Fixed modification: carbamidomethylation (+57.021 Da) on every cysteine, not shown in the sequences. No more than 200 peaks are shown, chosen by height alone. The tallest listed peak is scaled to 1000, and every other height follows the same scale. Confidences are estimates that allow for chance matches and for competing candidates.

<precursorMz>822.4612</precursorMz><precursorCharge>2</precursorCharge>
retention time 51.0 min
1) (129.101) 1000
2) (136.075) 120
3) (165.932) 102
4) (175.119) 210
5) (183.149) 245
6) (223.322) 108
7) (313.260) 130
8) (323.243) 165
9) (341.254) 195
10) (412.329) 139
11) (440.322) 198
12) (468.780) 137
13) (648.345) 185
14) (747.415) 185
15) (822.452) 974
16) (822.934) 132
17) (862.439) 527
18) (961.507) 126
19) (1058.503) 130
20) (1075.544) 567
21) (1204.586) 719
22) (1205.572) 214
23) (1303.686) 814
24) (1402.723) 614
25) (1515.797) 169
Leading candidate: KLVVENVDVLTQMR
Reliability: 0.99
Other possibilities: -
Share of listed intensity explained: 73%
Observed mass: 1642.908 Da
Ions assigned: 175.119 (y1); 313.260 (a3); 323.243 (b3-H2O); 341.254 (b3); 440.322 (b4); 648.345 (y5); 747.415 (y6); 822.452 (precursor^2); 862.439 (y7); 961.507 (y8); 1058.503 (y9-NH3); 1075.544 (y9); 1204.586 (y10); 1303.686 (y11); 1402.723 (y12); 1515.797 (y13)

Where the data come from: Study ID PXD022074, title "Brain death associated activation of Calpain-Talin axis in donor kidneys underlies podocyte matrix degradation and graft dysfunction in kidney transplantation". Species sampled: Homo sapiens. Sample conditions: run type: fraction series; material: kidney cortex biopsy, pooled; fraction: gel slice 07. The digesting enzyme was trypsin. The instrument in this experiment was Q Exactive HF.